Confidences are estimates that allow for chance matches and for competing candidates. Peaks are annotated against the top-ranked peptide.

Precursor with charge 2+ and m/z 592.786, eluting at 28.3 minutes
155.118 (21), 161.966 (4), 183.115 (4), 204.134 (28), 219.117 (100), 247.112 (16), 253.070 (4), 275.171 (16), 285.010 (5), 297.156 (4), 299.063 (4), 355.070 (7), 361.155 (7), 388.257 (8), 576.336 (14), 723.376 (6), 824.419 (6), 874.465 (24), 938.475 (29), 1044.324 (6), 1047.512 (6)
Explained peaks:
  204.134 y2
  275.171 y3
  388.257 y4
  576.336 y6
  723.376 y7
  824.419 y8
  247.112 b2
  361.155 b3
  874.465 y9-CH4SO
  183.115 b2-CH4SO
  297.156 b3-CH4SO
  219.117 a2
Best match: M[+15.9949]VNTM[+15.9949]STLAGK
Confidence: firm
Alternatives: nothing close
Calculated monoisotopic mass: 1183.5577 Da
Explained intensity: 73%
Neutral mass: 1183.557 Da
Stretches of unproven order: M1-V2, S6-T7, G10-K11

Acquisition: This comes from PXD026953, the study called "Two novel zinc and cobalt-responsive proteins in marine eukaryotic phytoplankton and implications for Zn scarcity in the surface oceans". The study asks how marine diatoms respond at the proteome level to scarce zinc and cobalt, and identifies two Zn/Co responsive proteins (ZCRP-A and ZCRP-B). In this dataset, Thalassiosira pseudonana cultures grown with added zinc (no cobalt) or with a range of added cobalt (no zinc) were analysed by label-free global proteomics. Sample conditions: organism: Thalassiosira pseudonana; strain: CCMP1335; material: whole cells; treatment: cobalt added (no zinc); time: log phase; medium: EDTA-buffered trace metal seawater medium. The digesting enzyme was trypsin. Which instrument? Q Exactive.